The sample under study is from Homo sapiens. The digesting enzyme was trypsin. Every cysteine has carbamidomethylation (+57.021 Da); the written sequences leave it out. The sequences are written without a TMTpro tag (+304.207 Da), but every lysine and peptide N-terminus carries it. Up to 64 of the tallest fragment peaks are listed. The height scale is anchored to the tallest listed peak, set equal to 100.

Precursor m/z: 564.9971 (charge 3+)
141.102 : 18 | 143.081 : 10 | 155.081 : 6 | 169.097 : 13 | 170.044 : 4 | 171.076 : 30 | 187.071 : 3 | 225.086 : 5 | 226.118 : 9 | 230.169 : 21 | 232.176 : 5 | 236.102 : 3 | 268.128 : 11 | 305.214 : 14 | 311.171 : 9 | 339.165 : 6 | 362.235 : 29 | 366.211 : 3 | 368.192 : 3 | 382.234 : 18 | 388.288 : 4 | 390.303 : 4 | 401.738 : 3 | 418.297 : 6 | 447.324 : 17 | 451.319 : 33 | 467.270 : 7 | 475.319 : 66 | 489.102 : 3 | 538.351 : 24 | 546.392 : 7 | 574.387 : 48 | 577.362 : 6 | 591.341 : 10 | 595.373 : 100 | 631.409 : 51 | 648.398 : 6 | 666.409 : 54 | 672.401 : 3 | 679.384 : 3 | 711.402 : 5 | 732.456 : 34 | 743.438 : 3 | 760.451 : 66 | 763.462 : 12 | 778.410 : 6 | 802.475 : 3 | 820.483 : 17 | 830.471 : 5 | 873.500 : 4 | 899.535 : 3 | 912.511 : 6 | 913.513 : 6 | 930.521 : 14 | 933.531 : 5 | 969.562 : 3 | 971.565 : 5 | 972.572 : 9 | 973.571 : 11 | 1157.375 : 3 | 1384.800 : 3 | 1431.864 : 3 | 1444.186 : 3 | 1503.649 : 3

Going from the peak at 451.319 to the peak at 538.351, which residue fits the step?
Here the gap is 87.032, a match for serine (S) with its residue mass of 87.032.

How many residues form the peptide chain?
The peptide has 12 residues.

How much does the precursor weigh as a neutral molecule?
(m/z − 1.00728) × 3 = 1691.969 Da.

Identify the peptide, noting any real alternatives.
GLVGEP(ox)GPAGSK
Chance of being right: 0.90

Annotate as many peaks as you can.
141.102 internal PA-CO; 143.081 internal P(ox)G-CO; 155.081 internal GP; 169.097 internal PA; 171.076 internal P(ox)G; 187.071 internal GE; 226.118 internal GPA; 268.128 internal P(ox)GP; 305.214 whole tag; 339.165 internal P(ox)GPA; 362.235 b1; 382.234 y5²⁺; 401.738 y6-H2O²⁺; 447.324 a2; 451.319 y1; 467.270 y7²⁺; 475.319 b2; 538.351 y2; 546.392 a3; 574.387 b3; 577.362 y3-H2O; 595.373 y3; 631.409 b4; 648.398 y4-H2O; 666.409 y4; 732.456 a5; 760.451 b5; 763.462 y5; 802.475 y6-H2O; 820.483 y6; 873.500 b6; 912.511 b7-H2O; 913.513 b7-H2O 13C; 930.521 b7; 933.531 y7

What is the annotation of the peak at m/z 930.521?
The ion at m/z 930.521 is b7, corresponding to the first 7 residues (GLVGEPG), charge 1+.

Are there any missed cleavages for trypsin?
Missed sites: 0.

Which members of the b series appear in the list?
b1, b2, b3, b4, b5, b6 and b7.

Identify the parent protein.
Collagen alpha-2(I) chain (COL1A2, P08123), residues 343 to 354.